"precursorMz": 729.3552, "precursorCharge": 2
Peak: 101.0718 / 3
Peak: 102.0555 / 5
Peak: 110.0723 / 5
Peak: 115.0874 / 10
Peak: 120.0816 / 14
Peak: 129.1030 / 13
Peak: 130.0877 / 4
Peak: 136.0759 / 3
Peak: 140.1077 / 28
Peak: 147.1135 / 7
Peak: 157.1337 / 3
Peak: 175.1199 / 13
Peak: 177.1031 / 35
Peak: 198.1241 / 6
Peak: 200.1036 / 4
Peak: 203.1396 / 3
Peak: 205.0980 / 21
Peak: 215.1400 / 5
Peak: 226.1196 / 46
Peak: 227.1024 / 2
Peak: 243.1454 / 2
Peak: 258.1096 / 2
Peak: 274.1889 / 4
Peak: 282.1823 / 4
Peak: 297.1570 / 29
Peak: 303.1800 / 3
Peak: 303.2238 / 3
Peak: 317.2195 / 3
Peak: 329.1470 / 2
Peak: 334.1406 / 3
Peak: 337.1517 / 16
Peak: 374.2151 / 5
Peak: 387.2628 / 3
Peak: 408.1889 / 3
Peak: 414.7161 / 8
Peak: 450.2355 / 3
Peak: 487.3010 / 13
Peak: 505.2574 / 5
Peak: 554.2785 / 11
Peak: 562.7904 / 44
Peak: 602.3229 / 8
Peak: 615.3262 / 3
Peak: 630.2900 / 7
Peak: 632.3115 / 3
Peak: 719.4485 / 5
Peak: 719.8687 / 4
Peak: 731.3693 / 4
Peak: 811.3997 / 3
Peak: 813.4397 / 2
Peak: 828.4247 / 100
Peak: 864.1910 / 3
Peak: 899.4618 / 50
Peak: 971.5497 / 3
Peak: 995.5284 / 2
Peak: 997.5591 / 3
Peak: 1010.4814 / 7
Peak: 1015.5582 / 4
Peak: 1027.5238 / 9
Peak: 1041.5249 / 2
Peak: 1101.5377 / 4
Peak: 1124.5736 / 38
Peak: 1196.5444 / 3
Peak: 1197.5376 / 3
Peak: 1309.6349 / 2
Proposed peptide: GFEPQAPEDLAQR
Est. probability: 0.99
Modified residues: none
Chemical formula: C63H96N18O22
Theoretical neutral mass: 1456.6947 Da
Precursor error: +0.8 ppm
Matched intensity: 73%
Backbone bonds with an ion: 11 of 12
Neutral mass: 1456.696 Da
Annotation:
Peak: 101.0718 / 3 Q immonium
Peak: 102.0555 / 5 E immonium
Peak: 110.0723 / 5 none
Peak: 115.0874 / 10 none
Peak: 120.0816 / 14 F immonium
Peak: 129.1030 / 13 none
Peak: 130.0877 / 4 none
Peak: 136.0759 / 3 none
Peak: 140.1077 / 28 none
Peak: 147.1135 / 7 none
Peak: 157.1337 / 3 none
Peak: 175.1199 / 13 y1
Peak: 177.1031 / 35 a2
Peak: 198.1241 / 6 int. PQ-CO
Peak: 200.1036 / 4 int. QA
Peak: 203.1396 / 3 none
Peak: 205.0980 / 21 b2
Peak: 215.1400 / 5 none
Peak: 226.1196 / 46 int. PQ
Peak: 227.1024 / 2 int. EP
Peak: 243.1454 / 2 none
Peak: 258.1096 / 2 none
Peak: 274.1889 / 4 none
Peak: 282.1823 / 4 none
Peak: 297.1570 / 29 int. PQA
Peak: 303.1800 / 3 y2
Peak: 303.2238 / 3 none
Peak: 317.2195 / 3 none
Peak: 329.1470 / 2 none
Peak: 334.1406 / 3 b3
Peak: 337.1517 / 16 none
Peak: 374.2151 / 5 y3
Peak: 387.2628 / 3 none
Peak: 408.1889 / 3 none
Peak: 414.7161 / 8 y7^2
Peak: 450.2355 / 3 y8^2
Peak: 487.3010 / 13 y4
Peak: 505.2574 / 5 y9-H2O^2
Peak: 554.2785 / 11 y10-NH3^2
Peak: 562.7904 / 44 y10^2
Peak: 602.3229 / 8 y5
Peak: 615.3262 / 3 none
Peak: 630.2900 / 7 b6
Peak: 632.3115 / 3 none
Peak: 719.4485 / 5 none
Peak: 719.8687 / 4 none
Peak: 731.3693 / 4 y6
Peak: 811.3997 / 3 y7-NH3
Peak: 813.4397 / 2 none
Peak: 828.4247 / 100 y7
Peak: 864.1910 / 3 none
Peak: 899.4618 / 50 y8
Peak: 971.5497 / 3 none
Peak: 995.5284 / 2 none
Peak: 997.5591 / 3 none
Peak: 1010.4814 / 7 none
Peak: 1015.5582 / 4 none
Peak: 1027.5238 / 9 y9
Peak: 1041.5249 / 2 none
Peak: 1101.5377 / 4 none
Peak: 1124.5736 / 38 y10
Peak: 1196.5444 / 3 none
Peak: 1197.5376 / 3 none
Peak: 1309.6349 / 2 none

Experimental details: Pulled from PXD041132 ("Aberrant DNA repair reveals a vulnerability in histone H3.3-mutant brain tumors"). Sample origin: Homo sapiens. Recorded for this sample: strain: U2OS; material: cells (histone gel bands from total extract). The digest was prepared with trypsin. Fragmentation was carried out by HCD, with Q Exactive HF as the instrument.